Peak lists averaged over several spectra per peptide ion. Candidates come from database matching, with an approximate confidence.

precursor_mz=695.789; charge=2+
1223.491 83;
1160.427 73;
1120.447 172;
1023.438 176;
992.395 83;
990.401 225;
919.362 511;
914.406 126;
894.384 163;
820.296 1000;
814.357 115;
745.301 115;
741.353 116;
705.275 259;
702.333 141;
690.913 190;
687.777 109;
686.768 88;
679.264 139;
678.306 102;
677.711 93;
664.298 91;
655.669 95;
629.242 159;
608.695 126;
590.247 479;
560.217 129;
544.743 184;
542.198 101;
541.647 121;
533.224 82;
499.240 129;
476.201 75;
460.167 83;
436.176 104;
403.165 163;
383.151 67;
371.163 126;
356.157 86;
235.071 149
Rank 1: EAAEAVDDGGEDGR
Confidence in the match: 0.99
Calculated monoisotopic mass: 1389.5644 Da
Backbone bonds with an ion: 8 of 13
Residues whose order the peaks leave open: E1-A3, E11-R14
Labelled peaks: 820.296: y8, 919.362: y9, 590.247: y6, 705.275: y7, 990.401: y10, 560.217: y11²⁺, 686.768: parent-H2O²⁺, 533.224: y5, 476.201: y4, 383.151: b4-H2O

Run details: Sampled organism(s): Zea mays. Fragmentation: CID.